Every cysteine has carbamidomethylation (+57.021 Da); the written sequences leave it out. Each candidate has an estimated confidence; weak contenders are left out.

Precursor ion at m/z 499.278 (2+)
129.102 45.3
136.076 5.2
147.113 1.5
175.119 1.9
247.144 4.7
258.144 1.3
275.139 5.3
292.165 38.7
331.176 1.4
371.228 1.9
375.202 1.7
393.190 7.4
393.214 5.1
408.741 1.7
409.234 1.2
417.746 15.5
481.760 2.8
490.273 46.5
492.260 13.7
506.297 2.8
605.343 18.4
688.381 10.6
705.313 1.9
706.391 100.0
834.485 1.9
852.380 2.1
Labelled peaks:
- 175.119: y1 +R
- 393.190: y3 +SM
- 492.260: y4 +V
- 605.343: y5 +L
- 706.391: y6 +T
- 834.485: y7 +K
- 417.746: y7²⁺
- 292.165: b2 +YK
- 393.214: b3 +T
- 506.297: b4 +L
- 688.381: y6-H2O
- 408.741: y7-H2O²⁺
- 409.234: y7-NH3²⁺
- 275.139: b2-NH3
- 375.202: b3-H2O
- 490.273: precursor-H2O²⁺
- 136.076: imm. Y
Best candidate: YKTLVSMR
P(correct): 99%
Formula: C44H76N12O12S | Monoisotopic mass: 996.5426 Da | Backbone bonds with an ion: 6 of 7 | Observed mass: 996.541 Da | Residues whose order the peaks leave open: S6-M7

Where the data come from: Experimental condition: run type: standard. Which fragmentation method? HCD. No biological sample was used; the peptides were synthesised.